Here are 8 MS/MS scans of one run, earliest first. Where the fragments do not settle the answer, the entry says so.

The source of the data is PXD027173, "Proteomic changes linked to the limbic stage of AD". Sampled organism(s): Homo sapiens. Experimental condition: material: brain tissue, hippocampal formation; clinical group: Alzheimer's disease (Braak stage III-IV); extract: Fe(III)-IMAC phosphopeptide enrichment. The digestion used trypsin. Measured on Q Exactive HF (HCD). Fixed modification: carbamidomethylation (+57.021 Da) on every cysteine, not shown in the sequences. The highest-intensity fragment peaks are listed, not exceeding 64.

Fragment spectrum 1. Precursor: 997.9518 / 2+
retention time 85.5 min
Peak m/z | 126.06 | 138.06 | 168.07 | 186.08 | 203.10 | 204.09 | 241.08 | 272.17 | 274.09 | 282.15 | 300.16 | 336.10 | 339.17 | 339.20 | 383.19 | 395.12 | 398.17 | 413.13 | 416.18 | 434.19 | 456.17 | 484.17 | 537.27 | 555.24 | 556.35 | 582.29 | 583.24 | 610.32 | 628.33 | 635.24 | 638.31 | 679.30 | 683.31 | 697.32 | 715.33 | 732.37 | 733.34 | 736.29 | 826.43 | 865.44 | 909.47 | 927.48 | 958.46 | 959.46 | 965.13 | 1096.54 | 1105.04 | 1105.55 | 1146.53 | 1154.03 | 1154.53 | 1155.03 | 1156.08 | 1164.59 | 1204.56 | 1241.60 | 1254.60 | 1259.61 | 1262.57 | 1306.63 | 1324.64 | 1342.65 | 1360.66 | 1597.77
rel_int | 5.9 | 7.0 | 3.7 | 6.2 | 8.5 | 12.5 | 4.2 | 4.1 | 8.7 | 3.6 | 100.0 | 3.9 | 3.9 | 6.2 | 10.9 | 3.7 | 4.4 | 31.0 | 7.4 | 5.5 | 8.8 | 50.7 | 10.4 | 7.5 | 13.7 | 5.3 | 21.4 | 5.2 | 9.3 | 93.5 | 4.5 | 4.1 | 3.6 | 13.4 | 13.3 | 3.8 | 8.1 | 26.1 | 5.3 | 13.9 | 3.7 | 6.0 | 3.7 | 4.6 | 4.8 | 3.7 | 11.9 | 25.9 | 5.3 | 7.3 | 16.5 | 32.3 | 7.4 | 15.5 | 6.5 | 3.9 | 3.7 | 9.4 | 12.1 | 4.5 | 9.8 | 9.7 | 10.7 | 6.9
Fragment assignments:
- y2+, 203.10
- y3-H2O+, 282.15
- y3+, 300.16
- PGT(ph) internal, 336.10
- y4-H3PO4+, 383.19
- b5-H2O+, 416.18
- b5+, 434.19
- y6-H3PO4+, 537.27
- y6+, 635.24
- y7-H3PO4+, 638.31
- b8-H2O+, 715.33
- b8+, 733.34
- y7+, 736.29
- b13+, 1146.53
- y13-H3PO4+, 1164.59
- b14-H2O+, 1241.60
- b14+, 1259.61
- y13+, 1262.57
- b15-H2O+, 1342.65
- b15+, 1360.66
- b18-H3PO4+, 1597.77
Peptide: SGTSTPTTPGSTAITPGT(ph)PPS
Certainty: 90%
Precursor mass error: +0.5 ppm
Cleavage: one end was not made by the enzyme

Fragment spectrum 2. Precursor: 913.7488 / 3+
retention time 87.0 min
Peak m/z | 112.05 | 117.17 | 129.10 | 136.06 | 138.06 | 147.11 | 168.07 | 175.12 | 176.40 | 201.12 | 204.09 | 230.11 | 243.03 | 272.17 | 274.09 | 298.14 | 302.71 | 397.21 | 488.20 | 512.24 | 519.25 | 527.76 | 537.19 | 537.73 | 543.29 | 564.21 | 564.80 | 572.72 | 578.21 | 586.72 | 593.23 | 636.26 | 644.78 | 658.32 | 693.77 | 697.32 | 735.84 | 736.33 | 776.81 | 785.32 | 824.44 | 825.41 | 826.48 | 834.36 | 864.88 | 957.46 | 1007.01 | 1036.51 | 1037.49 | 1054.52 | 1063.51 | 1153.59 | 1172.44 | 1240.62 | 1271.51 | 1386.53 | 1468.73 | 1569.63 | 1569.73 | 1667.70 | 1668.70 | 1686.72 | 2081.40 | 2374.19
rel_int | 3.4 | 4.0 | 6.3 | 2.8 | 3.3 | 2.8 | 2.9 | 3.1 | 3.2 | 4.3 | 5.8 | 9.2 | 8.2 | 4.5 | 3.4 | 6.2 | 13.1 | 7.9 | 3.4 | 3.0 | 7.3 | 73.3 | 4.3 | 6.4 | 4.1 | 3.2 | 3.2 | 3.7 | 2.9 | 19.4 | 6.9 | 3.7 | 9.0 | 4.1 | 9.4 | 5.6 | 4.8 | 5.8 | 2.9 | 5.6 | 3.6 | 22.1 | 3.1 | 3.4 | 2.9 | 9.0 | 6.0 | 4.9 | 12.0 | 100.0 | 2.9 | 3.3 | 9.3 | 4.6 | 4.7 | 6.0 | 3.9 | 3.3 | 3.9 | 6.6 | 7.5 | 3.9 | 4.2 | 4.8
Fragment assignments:
- IS internal, 201.12
- y2+, 230.11
- PPTT internal, 397.21
- b10-H3PO4++, 488.20
- PPTTD internal, 512.24
- y10-NH3++, 519.25
- y10++, 527.76
- b10++, 537.19
- b11-H3PO4++, 537.73
- y5+, 543.29
- b11-NH3++, 578.21
- b11++, 586.72
- b6-H3PO4+, 593.23
- b12++, 636.26
- b13-H3PO4++, 644.78
- y6+, 658.32
- b13++, 693.77
- b16-H2O++, 834.36
- y9+, 957.46
- y10-H2O+, 1036.51
- y10-NH3+, 1037.49
- y10+, 1054.52
- y11+, 1153.59
- b11+, 1172.44
- y12+, 1240.62
- b12+, 1271.51
- b13+, 1386.53
- y14+, 1468.73
- b15-NH3+, 1569.63
- b16-H2O+, 1667.70
- b16-NH3+, 1668.70
Peptide: AAHDES(ph)PGNNVVDISVPPTTDGQKPN
Certainty: 90%
Precursor mass error: +2.2 ppm
Cleavage: one end was not made by the enzyme

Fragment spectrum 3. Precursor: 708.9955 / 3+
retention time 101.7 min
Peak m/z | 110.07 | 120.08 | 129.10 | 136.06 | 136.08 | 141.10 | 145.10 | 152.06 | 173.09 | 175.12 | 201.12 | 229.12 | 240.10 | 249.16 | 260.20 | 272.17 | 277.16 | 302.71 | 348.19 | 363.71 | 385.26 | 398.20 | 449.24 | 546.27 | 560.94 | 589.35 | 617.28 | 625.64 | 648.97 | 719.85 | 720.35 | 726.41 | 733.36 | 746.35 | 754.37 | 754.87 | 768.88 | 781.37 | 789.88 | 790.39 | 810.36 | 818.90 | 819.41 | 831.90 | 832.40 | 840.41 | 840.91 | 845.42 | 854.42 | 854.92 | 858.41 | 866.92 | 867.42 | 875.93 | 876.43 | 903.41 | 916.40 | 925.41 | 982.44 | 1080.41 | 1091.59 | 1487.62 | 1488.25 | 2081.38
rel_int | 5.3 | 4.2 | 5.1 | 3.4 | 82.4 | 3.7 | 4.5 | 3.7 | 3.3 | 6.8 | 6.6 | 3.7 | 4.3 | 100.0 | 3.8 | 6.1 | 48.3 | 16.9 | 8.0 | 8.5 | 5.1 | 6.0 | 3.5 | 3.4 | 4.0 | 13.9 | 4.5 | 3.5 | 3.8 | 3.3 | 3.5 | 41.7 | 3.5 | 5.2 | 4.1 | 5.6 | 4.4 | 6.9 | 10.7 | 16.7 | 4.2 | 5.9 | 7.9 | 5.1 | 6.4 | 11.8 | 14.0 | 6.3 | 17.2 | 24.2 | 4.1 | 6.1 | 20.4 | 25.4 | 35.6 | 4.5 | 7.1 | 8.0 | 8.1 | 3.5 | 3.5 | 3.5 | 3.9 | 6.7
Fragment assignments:
- imm. H, 110.07
- imm. F, 120.08
- imm. Y, 136.08
- AT-CO internal, 145.10
- AT internal, 173.09
- y1+, 175.12
- a2+, 249.16
- y2+, 272.17
- b2+, 277.16
- b3+, 348.19
- y6++, 363.71
- y3+, 385.26
- b4+, 449.24
- y5+, 589.35
- y6+, 726.41
Peptide: YLATAS(ph)TMDHARHGFLPR via the M+1 peak
Certainty: 50%
Also possible: YLATAST(ph)MDHARHGFLPR via the M+1 peak (5%); YLAT(ph)ASTMDHARHGFLPR via the M+1 peak (5%)
Positional isomers that this scan does not fully resolve.

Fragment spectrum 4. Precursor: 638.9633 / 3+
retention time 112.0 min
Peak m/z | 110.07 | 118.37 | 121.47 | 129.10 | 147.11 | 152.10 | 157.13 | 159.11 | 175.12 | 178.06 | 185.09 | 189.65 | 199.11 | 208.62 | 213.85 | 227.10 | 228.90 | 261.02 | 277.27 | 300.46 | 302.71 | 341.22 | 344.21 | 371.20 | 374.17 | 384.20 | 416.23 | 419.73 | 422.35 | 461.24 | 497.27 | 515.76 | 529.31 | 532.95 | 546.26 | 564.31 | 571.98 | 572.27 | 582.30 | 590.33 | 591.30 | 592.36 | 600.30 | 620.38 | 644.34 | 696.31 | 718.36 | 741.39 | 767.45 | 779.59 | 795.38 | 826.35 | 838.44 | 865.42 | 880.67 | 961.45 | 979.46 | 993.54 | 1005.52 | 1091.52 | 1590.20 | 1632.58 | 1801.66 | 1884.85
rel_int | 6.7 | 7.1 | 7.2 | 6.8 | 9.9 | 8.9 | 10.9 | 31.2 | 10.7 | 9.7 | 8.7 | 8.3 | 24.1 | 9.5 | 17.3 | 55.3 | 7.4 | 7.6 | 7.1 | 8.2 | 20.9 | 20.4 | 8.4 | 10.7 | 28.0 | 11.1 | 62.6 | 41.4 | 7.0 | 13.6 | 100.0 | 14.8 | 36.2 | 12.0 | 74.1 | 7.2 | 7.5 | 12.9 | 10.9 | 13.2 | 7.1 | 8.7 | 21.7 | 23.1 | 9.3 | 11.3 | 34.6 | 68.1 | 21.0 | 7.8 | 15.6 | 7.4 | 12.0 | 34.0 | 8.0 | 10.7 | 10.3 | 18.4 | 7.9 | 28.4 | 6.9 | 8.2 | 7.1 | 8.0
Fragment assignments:
- imm. H, 110.07
- y1+, 175.12
- y4++, 208.62
- y7++, 371.20
- y4+, 416.23
- y8++, 419.73
- y9-H3PO4++, 461.24
- y5+, 529.31
- y6+, 644.34
- b6+, 696.31
- y7+, 741.39
- b7+, 795.38
- y8+, 838.44
- b9-H3PO4+, 979.46
Peptide: SDLGHWVTT(ph)PPDIPGSR
Certainty: 85%
Also possible: SDLGHWVT(ph)TPPDIPGSR (10%)
Positional isomers that this scan does not fully resolve.
Precursor mass error: +0.4 ppm
Cleavage: one end was not made by the enzyme

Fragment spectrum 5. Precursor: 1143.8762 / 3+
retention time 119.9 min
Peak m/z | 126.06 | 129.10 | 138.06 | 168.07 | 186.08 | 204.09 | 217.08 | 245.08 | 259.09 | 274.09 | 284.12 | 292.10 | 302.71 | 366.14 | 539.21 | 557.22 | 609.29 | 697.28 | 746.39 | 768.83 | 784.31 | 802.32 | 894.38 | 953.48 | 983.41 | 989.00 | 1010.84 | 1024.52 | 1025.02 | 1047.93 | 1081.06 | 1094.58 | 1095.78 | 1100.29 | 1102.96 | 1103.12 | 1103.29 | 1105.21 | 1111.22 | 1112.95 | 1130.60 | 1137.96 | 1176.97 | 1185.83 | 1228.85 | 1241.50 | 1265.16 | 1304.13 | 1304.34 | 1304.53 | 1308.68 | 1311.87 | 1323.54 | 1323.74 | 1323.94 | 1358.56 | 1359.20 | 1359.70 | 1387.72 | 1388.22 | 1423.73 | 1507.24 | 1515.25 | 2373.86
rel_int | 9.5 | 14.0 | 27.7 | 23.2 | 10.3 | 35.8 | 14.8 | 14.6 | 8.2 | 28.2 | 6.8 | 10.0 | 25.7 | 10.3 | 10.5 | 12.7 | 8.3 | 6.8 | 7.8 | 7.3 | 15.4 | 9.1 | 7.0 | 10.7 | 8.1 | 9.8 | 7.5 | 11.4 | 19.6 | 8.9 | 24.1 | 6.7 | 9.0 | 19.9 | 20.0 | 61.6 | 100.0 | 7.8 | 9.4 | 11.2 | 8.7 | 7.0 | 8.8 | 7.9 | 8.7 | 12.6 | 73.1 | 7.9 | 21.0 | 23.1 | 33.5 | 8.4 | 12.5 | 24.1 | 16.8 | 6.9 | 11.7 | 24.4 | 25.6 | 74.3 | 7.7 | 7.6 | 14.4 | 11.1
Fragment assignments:
- b3-H2O+, 284.12
- b6-H3PO4+, 557.22
- y18++, 746.39
- b9-H3PO4+, 802.32
- y22++, 953.48
- y23++, 989.00
- y24++, 1024.52
- y24++ 13C, 1025.02
- y25++, 1081.06
- y26++, 1130.60
- y29++, 1265.16
- y30++, 1308.68
- y31++, 1359.20
- y31++ 13C, 1359.70
- y32++, 1387.72
- y32++ 13C, 1388.22
- y35-H3PO4++, 1515.25
Peptide: DSVDS(ph)AGTSPTAVLAAGEEVGAGGGPGGGRPGAGTPLR via the M+1 peak
Certainty: 80%
Also possible: DS(ph)VDSAGTSPTAVLAAGEEVGAGGGPGGGRPGAGTPLR via the M+1 peak (5%)
Positional isomers that this scan does not fully resolve.

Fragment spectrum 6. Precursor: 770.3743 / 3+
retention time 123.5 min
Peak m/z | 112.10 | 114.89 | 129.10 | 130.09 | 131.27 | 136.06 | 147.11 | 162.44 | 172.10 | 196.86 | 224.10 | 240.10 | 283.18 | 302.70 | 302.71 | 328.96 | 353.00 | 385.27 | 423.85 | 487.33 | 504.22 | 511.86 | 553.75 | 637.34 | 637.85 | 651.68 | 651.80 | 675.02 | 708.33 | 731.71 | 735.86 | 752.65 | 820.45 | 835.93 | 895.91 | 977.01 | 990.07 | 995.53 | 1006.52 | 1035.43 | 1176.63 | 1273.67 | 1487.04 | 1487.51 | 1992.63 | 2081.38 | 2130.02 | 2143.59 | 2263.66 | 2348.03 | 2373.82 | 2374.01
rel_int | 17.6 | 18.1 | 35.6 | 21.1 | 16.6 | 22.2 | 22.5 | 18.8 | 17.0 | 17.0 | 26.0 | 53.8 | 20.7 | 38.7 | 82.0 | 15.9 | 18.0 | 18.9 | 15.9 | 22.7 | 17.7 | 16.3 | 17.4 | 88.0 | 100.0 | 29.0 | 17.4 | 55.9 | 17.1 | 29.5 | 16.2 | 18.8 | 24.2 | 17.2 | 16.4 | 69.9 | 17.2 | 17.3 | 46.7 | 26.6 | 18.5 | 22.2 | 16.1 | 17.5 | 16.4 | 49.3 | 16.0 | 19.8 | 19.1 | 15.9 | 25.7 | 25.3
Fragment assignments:
- y1-H2O+, 129.10
- y1-NH3+, 130.09
- y1+, 147.11
- PGK internal, 283.18
- y4+, 487.33
- y12++, 637.34
- y12++ 13C, 637.85
- y18+++, 651.68
- b12++, 651.80
- y7+, 820.45
- y15++, 835.93
- y18++, 977.01
- y9+, 1006.52
- b9+, 1035.43
- y11+, 1176.63
- y12+, 1273.67
Peptide: STS(ph)PGKYPHPGLADFADNLIK via the M+1 peak
Certainty: 45%
Also possible: S(ph)TSPGKYPHPGLADFADNLIK via the M+1 peak (35%); ST(ph)SPGKYPHPGLADFADNLIK via the M+1 peak (10%)
Positional isomers that this scan does not fully resolve.

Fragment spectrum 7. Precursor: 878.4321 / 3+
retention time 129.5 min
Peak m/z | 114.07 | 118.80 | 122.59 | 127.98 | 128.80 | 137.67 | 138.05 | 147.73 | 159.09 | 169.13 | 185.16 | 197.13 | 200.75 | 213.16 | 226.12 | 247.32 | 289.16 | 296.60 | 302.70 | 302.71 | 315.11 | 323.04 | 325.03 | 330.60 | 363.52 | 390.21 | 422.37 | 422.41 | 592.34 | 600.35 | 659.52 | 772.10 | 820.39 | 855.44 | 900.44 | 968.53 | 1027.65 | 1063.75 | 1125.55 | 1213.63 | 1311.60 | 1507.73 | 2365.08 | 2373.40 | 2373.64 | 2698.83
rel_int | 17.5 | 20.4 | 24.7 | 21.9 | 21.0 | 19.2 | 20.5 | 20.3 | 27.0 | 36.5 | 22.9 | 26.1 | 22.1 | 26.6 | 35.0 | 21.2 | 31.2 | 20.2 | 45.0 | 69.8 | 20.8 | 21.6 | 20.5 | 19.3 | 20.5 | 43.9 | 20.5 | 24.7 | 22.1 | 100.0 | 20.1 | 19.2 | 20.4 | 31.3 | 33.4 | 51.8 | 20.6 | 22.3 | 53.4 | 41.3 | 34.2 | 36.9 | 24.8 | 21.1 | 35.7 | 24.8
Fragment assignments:
- imm. W, 159.09
- a2+, 185.16
- b2+, 213.16
- y3+, 289.16
- y4+, 390.21
- y6+, 600.35
- y8-H3PO4+, 855.44
- b9+, 900.44
- y9-H3PO4+, 968.53
- b11+, 1125.55
- y12-H3PO4+, 1213.63
- y12+, 1311.60
- y14+, 1507.73
Peptide: IVSAGEQQSPQPVSSALS(ph)WPITGGR via the M+1 peak
Certainty: 90%

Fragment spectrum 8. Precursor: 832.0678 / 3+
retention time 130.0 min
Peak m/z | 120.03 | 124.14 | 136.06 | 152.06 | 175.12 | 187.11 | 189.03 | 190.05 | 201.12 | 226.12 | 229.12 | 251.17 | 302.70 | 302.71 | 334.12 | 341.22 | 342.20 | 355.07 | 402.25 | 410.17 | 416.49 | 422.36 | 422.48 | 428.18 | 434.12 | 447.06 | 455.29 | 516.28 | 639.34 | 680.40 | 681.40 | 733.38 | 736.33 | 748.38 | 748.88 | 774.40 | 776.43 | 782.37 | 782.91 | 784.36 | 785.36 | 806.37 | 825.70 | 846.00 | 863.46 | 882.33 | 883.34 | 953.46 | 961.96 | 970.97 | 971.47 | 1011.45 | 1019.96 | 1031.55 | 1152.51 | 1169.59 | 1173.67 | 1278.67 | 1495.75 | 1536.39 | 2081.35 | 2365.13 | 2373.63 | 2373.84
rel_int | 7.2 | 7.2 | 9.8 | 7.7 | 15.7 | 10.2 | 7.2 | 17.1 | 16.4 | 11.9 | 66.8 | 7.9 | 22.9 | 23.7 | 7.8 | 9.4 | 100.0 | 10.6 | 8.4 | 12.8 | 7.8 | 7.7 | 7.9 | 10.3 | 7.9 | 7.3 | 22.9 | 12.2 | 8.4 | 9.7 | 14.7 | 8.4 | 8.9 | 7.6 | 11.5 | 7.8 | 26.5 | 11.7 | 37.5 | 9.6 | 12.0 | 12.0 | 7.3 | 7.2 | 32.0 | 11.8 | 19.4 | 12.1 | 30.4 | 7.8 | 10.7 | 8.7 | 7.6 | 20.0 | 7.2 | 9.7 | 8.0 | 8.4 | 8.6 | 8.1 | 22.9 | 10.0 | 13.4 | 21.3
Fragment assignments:
- y1+, 175.12
- a2+, 201.12
- PAG internal, 226.12
- b2+, 229.12
- LLN internal, 341.22
- b3+, 342.20
- y3+, 402.25
- PN(deam)GGT internal, 428.18
- b4+, 455.29
- y10++, 516.28
- y7+, 776.43
- y16++, 806.37
- y8+, 863.46
- y21-H3PO4++, 970.97
- y21-H3PO4++ 13C, 971.47
- y21-NH3++, 1011.45
- y21++, 1019.96
- y10+, 1031.55
Peptide: DLILPN(deam)GGTPAGT(ph)SSPASSSSLLNR via the M+1 peak
Certainty: 90%